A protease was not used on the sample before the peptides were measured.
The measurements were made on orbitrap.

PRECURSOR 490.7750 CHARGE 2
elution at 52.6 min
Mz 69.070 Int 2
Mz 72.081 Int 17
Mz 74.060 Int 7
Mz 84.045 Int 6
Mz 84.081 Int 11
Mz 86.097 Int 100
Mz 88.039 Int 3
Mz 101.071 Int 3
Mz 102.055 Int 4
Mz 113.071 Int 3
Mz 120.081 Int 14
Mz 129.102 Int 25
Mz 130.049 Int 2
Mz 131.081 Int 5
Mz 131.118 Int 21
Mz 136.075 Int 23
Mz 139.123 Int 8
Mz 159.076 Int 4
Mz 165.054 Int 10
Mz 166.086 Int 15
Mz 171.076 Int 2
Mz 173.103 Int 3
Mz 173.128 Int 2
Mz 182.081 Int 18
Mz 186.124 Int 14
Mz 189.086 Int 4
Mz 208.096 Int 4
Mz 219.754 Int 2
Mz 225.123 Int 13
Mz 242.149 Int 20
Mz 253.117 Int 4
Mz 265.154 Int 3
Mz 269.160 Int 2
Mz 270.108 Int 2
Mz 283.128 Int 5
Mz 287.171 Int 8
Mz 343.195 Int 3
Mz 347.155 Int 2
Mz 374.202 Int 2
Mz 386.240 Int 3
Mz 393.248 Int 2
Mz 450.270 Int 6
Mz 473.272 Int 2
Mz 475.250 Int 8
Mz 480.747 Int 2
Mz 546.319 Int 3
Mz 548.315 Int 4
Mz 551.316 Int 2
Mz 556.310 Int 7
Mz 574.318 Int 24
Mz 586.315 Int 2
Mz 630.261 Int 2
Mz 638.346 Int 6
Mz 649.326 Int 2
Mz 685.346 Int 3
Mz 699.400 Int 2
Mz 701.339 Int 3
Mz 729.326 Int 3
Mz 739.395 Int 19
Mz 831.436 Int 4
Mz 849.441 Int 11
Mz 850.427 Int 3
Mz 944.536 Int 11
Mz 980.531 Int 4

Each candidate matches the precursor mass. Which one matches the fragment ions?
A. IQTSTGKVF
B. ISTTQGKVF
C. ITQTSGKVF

Pick A, IQTSTGKVF. Matched b and y ions: 9 for A, 4 for B and 7 for C.

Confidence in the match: 99%
Ion assignments: 72.081 is V immonium | 74.060 is T immonium | 84.045 is Q-NH3 immonium | 84.081 is K-NH3 immonium | 86.097 is L/I immonium | 101.071 is Q immonium | 120.081 is F immonium | 131.081 is internal TG-CO | 159.076 is internal TG | 166.086 is y1 | 171.076 is internal TS-H2O | 186.124 is internal GK | 189.086 is internal TS | 225.123 is b2-NH3 | 242.149 is b2 | 265.154 is y2 | 269.160 is internal TGK-H2O | 287.171 is internal TGK | 343.195 is b3 | 347.155 is internal TSTG | 374.202 is internal STGK | 386.240 is internal TGKV | 393.248 is y3 | 450.270 is y4 | 551.316 is y5 | 638.346 is y6 | 739.395 is y7 | 849.441 is y8-H2O | 850.427 is y8-NH3 | 980.531 is parent